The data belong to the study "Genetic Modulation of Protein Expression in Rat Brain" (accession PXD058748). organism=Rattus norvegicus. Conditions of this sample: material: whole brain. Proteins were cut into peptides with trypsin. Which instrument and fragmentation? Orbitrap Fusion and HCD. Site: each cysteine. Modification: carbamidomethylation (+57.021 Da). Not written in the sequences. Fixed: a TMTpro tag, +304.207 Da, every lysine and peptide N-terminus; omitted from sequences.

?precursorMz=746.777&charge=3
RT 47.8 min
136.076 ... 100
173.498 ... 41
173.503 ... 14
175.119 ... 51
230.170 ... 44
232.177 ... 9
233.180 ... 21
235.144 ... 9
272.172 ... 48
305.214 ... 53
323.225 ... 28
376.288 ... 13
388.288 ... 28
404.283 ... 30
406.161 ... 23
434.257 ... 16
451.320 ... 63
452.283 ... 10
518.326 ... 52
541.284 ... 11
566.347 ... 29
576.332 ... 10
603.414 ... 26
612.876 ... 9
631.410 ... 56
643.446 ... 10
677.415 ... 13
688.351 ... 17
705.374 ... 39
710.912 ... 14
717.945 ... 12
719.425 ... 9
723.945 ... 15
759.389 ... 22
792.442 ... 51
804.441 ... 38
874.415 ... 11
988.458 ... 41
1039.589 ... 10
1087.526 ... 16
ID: EAAEVPIKPEDK
Confidence in the match: 99%
Elemental formula: C82[13C]21H171N17[15N]6O30
Monoisotopic mass: 2237.3089 Da
Bond coverage: 8 of 11
Source protein: Solute carrier family 39 member 10 (Slc39a10, D4A517)
Protein's organism: Rattus norvegicus
Neutral mass: 2237.309 Da
Order not shown by the fragments: P6-I7, P9-E10
Fragment assignments: 305.214 = intact tag, 434.257 = b1, 451.320 = y1, 566.347 = y2, 576.332 = b3, 612.876 = y5²⁺, 643.446 = int PIK, 705.374 = b4, 717.945 = y7²⁺, 723.945 = b8²⁺, 792.442 = y4, 804.441 = b5